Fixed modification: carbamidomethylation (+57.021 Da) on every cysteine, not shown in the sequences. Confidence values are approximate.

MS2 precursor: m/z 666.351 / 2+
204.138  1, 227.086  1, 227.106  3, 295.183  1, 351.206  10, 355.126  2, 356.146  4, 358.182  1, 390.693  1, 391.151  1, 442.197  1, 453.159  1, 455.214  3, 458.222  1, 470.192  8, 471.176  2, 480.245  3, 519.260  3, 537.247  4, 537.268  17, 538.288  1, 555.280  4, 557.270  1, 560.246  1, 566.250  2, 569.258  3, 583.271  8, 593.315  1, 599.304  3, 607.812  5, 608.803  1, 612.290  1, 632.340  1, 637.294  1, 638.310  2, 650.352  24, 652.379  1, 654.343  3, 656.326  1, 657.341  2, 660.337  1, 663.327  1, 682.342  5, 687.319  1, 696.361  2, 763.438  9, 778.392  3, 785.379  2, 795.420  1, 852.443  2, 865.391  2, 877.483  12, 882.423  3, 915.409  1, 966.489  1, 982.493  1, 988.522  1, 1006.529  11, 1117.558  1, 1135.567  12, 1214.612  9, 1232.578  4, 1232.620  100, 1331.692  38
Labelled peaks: 351.206: y3; 480.245: y4; 537.268: y5; 650.352: y6; 763.438: y7; 877.483: y8; 1006.529: y9; 1135.567: y10; 1232.620: y11; 455.214: b4; 569.258: b5; 682.342: b6; 795.420: b7; 852.443: b8; 519.260: y5-H2O; 632.340: y6-H2O; 988.522: y9-H2O; 1117.558: y10-H2O; 1214.612: y11-H2O; 607.812: y11-H2O++; 778.392: b7-NH3; 654.343: a6; 657.341: precursor-H2O++; 1331.692: precursor; 356.146: internal-PEE; 470.192: internal-PEEN; 583.271: internal-PEENI; 696.361: internal-PEENIL
Top hit: VPEENILGEFGK
Confidence in the match: very strong
Elemental formula: C60H94N14O20
Theoretical neutral mass: 1330.6769 Da
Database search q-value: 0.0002
Stretches of unproven order: F10-K12

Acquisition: Cleaved with trypsin. Instrument of acquisition: timsTOF Pro.